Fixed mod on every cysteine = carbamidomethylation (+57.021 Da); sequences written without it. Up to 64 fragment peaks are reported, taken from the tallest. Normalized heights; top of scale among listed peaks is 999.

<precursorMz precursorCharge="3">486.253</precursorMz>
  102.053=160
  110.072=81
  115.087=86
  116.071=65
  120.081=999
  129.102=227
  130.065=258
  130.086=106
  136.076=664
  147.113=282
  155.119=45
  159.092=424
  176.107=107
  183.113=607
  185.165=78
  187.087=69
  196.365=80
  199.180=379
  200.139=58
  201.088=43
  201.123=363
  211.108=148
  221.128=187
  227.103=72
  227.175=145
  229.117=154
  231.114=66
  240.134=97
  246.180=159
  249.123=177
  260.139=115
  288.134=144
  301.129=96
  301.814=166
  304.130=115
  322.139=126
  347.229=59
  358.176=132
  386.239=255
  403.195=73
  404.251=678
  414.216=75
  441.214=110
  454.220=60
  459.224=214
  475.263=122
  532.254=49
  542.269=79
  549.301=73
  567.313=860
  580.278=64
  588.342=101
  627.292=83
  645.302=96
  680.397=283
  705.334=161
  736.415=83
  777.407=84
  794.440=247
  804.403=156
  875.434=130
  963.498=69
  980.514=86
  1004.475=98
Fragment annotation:
120.081 immonium F
129.102 y1-18
130.086 y1-17
136.076 immonium Y
147.113 y1
159.092 immonium W
201.123 a2
211.108 b2-18
221.128 int FT-28
229.117 b2
231.114 int FT-18
246.180 y2
249.123 int FT
260.139 int TW-28
288.134 int TW
301.129 int WN
304.130 int YGT-18
322.139 int YGT
347.229 y3
358.176 b3-18
386.239 y4-18
404.251 y4
414.216 int WNL
459.224 b4-18
549.301 y5-18
567.313 y5
645.302 b5-18
680.397 y6
777.407 y7-17
794.440 y7
963.498 y8-17
980.514 y8
Possible identities:
#1 EVFTWNLYGTVK: 99%
Elemental formula: C70H101N15O19 | Calculated monoisotopic mass: 1455.7398 Da | Share of listed intensity explained: 66% | Bonds covered: 9 of 11 | Taxon: Sordaria macrospora | Neutral mass: 1455.737 Da

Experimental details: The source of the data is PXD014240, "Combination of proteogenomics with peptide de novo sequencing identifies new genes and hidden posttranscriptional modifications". The sample derives from Sordaria macrospora. Experimental condition: strain: R19027 (wild type); genotype: wild type; genome: PRJNA391581; material: mycelium; time: 7 days; medium: BMM liquid medium; method: trypsin digestion, pH 8. The proteins underwent trypsin digestion.